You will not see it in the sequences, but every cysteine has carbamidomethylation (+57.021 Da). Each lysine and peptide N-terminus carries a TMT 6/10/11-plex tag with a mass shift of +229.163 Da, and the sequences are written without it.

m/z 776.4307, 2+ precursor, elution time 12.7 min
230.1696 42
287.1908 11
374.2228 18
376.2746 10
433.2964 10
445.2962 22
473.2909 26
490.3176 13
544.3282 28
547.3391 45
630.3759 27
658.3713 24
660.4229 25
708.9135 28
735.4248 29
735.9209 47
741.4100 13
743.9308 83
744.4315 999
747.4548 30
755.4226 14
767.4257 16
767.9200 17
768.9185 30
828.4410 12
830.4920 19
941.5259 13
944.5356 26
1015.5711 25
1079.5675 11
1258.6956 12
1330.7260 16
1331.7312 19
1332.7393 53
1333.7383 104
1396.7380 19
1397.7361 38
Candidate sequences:
1. GSVANM[+15.9949]SLGGGK, 0.99
Mods: oxidation on M6; Formula: C59[13C]8H116N16[15N]2O21S; Intensity explained: 75%; Bond coverage: 11 of 11; Source protein: Serine-type endopeptidase-like protein (CTHT_0008160, G0RZZ4); Residues: 289-300; Organism: Chaetomium thermophilum; Observed mass: 1550.847 Da; Stretches of unproven order: none
Ion assignments:
* 376.2746 = y1 +K
* 433.2964 = y2 +G
* 490.3176 = y3 +G
* 547.3391 = y4 +G
* 660.4229 = y5 +L
* 747.4548 = y6 +S
* 1079.5675 = y9 +ANM[+15.9949]
* 287.1908 = b1 +G
* 374.2228 = b2 +S
* 473.2909 = b3 +V
* 544.3282 = b4 +A
* 658.3713 = b5 +N
* 830.4920 = y7-CH4SO
* 944.5356 = y8-CH4SO
* 1015.5711 = y9-CH4SO
* 741.4100 = b6-CH4SO
* 828.4410 = b7-CH4SO
* 941.5259 = b8-CH4SO
* 445.2962 = a3
* 630.3759 = a5
* 744.4315 = precursor-CH4SO^2
* 767.4257 = precursor-H2O^2
* 767.9200 = precursor-NH3^2
* 230.1696 = cleaved tag

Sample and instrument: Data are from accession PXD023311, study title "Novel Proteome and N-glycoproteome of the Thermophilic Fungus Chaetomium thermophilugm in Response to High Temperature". Sample from Thermochaetoides thermophila. Protease for the digest: trypsin. Data were collected with HCD fragmentation on Q Exactive Plus.